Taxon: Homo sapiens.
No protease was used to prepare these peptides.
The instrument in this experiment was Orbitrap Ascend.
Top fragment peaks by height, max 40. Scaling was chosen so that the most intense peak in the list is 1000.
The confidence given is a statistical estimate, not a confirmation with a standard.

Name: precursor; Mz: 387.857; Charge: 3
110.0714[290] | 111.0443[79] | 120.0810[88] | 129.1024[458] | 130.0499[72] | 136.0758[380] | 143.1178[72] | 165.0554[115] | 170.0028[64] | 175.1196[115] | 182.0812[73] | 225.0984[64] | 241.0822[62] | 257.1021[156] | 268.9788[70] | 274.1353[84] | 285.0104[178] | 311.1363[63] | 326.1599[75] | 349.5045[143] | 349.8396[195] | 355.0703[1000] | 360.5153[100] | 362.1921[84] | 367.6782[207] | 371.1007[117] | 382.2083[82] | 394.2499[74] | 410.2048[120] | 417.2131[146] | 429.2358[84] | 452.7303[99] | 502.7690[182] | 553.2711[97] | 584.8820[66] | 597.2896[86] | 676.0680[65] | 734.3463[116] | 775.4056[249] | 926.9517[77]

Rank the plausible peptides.
1. QEAVHSAKEY | high, 99%

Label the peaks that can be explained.
* 110.0714 = immonium H
* 136.0758 = immonium Y
* 182.0812 = y1
* 241.0822 = b2-NH3
* 274.1353 = b5-H2O^2+
* 311.1363 = b3-H2O
* 367.6782 = y6^2+
* 410.2048 = b4-H2O
* 417.2131 = y7^2+
* 452.7303 = y8^2+
* 597.2896 = y5
* 734.3463 = y6

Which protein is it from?
NEDD4-binding protein 1 (N4BP1, O75113), residues 59 to 68.

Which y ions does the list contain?
y1, y5, y6, y7 and y8.